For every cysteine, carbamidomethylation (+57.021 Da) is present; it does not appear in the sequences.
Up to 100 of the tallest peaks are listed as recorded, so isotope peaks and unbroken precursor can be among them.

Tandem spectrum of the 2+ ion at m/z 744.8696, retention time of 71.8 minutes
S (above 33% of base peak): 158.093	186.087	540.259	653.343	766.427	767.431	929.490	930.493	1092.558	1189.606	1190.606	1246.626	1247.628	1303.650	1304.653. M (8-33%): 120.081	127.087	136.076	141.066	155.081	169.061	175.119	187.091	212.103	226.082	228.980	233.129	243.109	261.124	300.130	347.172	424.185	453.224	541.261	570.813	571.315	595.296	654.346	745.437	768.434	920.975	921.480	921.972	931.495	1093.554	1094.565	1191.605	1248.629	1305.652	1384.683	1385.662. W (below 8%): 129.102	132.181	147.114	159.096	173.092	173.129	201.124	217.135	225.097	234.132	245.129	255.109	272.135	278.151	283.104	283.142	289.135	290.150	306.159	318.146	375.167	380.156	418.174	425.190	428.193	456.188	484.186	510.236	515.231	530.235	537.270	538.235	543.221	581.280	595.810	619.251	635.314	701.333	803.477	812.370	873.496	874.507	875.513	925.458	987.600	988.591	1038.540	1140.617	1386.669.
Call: NAGGPYYLLSFMR [confident]
Formula: C69H101N17O18S; Mass error: +1.0 ppm; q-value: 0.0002; Residues the ladder does not order: N1-A2
Peak assignments: 120.081 Imm-F | 127.087 internal GP-CO | 136.076 Imm-Y | 155.081 internal GP | 158.093 a2 | 159.096 a2 iso1 | 169.061 b2-NH3 | 173.129 internal LS-CO | 175.119 y1 | 186.087 b2 | 187.091 b2 iso1 | 201.124 internal LS | 212.103 internal GGP | 225.097 b3-H2O | 226.082 b3-NH3 | 233.129 internal PY-CO | 234.132 internal PY-CO iso1 | 243.109 b3 | 261.124 internal PY | 272.135 a4 | 283.104 b4-NH3 | 283.142 internal AGGP | 289.135 y2-NH3 | 300.130 b4 | 306.159 y2 | 318.146 internal GPY | 375.167 internal GGPY | 380.156 b5-NH3 | 424.185 internal PYY | 425.190 internal PYY iso1 | 453.224 y3 | 537.270 internal PYYL | 540.259 y4 | 541.261 y4 iso1 | 543.221 b6-NH3 | 653.343 y5 | 654.346 y5 iso1 | 766.427 y6 | 767.431 y6 iso1 | 768.434 y6 iso2 | 929.490 y7 | 930.493 y7 iso1 | 931.495 y7 iso2 | 1092.558 y8 | 1093.554 y8 iso1 | 1094.565 y8 iso2 | 1189.606 y9 | 1190.606 y9 iso1 | 1191.605 y9 iso2 | 1246.626 y10 | 1247.628 y10 iso1 | 1248.629 y10 iso2 | 1303.650 y11 | 1304.653 y11 iso1 | 1305.652 y11 iso2

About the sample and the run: Digestion was done with trypsin. Setup: Orbitrap Exploris 480, HCD.